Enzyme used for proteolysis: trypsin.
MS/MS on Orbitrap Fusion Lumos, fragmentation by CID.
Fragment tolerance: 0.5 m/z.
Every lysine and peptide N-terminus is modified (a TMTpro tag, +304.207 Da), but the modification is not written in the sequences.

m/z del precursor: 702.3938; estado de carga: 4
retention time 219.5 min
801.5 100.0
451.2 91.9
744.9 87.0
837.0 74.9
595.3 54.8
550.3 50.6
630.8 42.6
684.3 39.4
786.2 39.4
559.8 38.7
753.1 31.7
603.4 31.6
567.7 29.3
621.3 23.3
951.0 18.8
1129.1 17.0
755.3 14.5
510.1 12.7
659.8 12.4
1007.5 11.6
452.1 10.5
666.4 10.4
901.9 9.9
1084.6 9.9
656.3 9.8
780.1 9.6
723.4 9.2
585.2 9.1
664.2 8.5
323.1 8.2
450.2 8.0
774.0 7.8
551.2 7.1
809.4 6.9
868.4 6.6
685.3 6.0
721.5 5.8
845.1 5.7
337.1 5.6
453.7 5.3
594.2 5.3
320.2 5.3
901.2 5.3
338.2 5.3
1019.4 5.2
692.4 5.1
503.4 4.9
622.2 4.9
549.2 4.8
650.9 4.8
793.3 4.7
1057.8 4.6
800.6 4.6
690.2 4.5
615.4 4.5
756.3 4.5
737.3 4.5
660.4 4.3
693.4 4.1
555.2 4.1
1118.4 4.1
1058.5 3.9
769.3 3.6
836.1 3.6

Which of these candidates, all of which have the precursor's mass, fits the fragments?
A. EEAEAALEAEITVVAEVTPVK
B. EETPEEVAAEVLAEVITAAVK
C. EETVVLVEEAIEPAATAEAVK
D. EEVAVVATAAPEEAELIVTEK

B, sequence EETPEEVAAEVLAEVITAAVK. Compare the matched b and y ions: 2 for A, 16 for B, 4 for C and 4 for D.

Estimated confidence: 0.99
Marked peaks: {"451.2": "y1", "452.1": "y1 isotope", "503.4": "y7++", "510.1": "b6++", "550.3": "y2", "551.2": "y2 isotope", "567.7": "y8++", "603.4": "y3-H2O or y9++", "621.3": "y3", "622.2": "y3 isotope", "659.8": "y10++", "664.2": "b3", "692.4": "y4", "744.9": "b11++", "774.0": "y12++", "793.3": "y5", "801.5": "b12++", "809.4": "y13++", "837.0": "b13++", "845.1": "y14++", "901.9": "b14++", "951.0": "b15++", "1007.5": "b16++", "1019.4": "b6", "1084.6": "b18-H2O++", "1118.4": "b7", "1129.1": "b19++"}